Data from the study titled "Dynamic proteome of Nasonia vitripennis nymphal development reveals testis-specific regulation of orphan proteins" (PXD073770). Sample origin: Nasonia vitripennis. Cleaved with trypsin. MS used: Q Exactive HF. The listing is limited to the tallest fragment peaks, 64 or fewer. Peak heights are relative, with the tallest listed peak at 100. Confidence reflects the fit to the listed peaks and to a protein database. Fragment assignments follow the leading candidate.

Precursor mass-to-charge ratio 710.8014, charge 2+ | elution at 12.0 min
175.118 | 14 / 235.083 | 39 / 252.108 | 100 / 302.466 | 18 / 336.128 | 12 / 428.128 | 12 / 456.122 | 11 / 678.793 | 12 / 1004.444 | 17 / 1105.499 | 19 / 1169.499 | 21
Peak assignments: 175.118 y1 | 235.083 b2-NH3 | 252.108 b2 | 336.128 b3-NH3 | 1004.444 y8-CH4SO | 1105.499 y9-CH4SO | 1169.499 y9
Putative peptide: NHTSEM(ox)C(cam)ELQR
Probability correct: 0.60
Not ruled out: anything else - 0.40
Observed mass: 1419.588 Da